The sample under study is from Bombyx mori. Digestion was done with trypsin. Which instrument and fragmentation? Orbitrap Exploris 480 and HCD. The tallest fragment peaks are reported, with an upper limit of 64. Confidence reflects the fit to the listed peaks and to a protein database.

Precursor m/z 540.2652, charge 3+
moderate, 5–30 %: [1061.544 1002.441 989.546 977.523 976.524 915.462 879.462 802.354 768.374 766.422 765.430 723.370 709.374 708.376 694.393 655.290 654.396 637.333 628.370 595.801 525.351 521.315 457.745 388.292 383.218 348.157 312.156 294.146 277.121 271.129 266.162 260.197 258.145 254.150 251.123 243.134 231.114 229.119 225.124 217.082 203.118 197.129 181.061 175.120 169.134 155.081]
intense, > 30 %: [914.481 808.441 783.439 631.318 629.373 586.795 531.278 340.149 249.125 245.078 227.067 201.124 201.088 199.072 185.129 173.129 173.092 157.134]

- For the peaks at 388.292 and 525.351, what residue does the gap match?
  The interval measures 137.059 and matches histidine (H), residue mass 137.059.

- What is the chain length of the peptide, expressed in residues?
  Residues: 13.

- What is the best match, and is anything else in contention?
  EDLAEFMEEHKIK
Reliability: 0.99
Next best: none

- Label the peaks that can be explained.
  914.48 -> y7, 783.44 -> y6, 531.28 -> y8^2, 340.15 -> b3-H2O, 586.80 -> y9-H2O^2, 631.32 -> y10^2, 227.07 -> b2-H2O, 245.08 -> b2, 260.20 -> y2, 1061.54 -> y8, 525.35 -> y4, 654.40 -> y5, 595.80 -> y9^2, 457.75 -> y7^2, 217.08 -> a2, 348.16 -> AEF internal, 765.43 -> y6-H2O, 388.29 -> y3, 383.22 -> y6-H2O^2

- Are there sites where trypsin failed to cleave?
  1: after K11.